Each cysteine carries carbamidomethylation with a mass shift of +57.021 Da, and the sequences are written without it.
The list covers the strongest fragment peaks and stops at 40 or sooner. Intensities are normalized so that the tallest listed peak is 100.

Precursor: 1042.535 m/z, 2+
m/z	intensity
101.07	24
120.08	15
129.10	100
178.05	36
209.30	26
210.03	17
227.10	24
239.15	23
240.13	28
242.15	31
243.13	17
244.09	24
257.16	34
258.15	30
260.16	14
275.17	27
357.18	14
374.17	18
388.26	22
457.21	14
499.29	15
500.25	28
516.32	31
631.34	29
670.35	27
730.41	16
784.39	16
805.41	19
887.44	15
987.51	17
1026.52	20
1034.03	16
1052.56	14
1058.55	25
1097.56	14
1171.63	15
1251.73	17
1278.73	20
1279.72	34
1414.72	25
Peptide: KQQDAVNELAEQVDQLQK
Est. probability: 99%
Alternative assignments: none found
Modifications: none
Formula: C87H146N26O33
Calculated mass: 2083.0546 Da
Matched intensity: 70%
Cleavages seen: 12 of 17
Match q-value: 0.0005
Cleavage: one end was not made by the enzyme
Order not shown by the fragments: K1-Q2, Q3-D4, A5-V6, E11-Q12, Q17-K18
What each peak is:
* 275.17 = y2
* 388.26 = y3
* 516.32 = y4
* 631.34 = y5
* 730.41 = y6
* 987.51 = y8
* 1058.55 = y9
* 1171.63 = y10
* 1414.72 = y12
* 257.16 = b2
* 500.25 = b4
* 670.35 = b6
* 784.39 = b7
* 1026.52 = b9
* 1097.56 = b10
* 129.10 = y1-H2O
* 258.15 = y2-NH3
* 499.29 = y4-NH3
* 239.15 = b2-H2O
* 240.13 = b2-NH3
* 1034.03 = precursor-NH3++
* 242.15 = QL internal
* 243.13 = EL internal
* 244.09 = QD internal
* 357.18 = NEL internal
* 101.07 = Imm-Q

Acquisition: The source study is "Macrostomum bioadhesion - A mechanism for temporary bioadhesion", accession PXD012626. The sample comes from Macrostomum lignano. Experimental condition: strain: DV1; material: tail tissue; extract: deglycosylated. The peptides come from proteins digested with Lys-N. Acquisition: HCD on Q Exactive.